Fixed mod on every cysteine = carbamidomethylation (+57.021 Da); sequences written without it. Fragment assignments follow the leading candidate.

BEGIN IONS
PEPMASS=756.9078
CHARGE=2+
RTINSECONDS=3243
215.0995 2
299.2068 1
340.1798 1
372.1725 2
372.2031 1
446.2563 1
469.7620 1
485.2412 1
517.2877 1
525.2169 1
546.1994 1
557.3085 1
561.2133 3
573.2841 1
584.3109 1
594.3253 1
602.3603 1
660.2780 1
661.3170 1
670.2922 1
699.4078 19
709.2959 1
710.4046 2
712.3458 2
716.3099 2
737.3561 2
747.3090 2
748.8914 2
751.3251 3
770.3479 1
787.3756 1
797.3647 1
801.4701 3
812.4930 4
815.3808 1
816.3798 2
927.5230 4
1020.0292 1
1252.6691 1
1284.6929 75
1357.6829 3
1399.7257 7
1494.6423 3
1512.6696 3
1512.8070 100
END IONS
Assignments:
- 446.2563: y4
- 801.4701: y7
- 594.3253: y10²⁺
- 1284.6929: y11
- 1399.7257: y12
- 712.3458: b6
- 469.7620: b8²⁺
- 299.2068: y3-H2O
- 1512.8070: precursor
- 372.1725: int(EEI)
- 710.4046: int(PKEEIL)
Candidate: LDPKEEILEEIGK
ID confidence: high
Alternatives: none
Modifications: none; Monoisotopic mass: 1511.8083 Da; Precursor error: -4.8 ppm; Bond coverage: 6 of 12; Residues the ladder does not order: K4-E6, E10-K13

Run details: Cleaved with trypsin.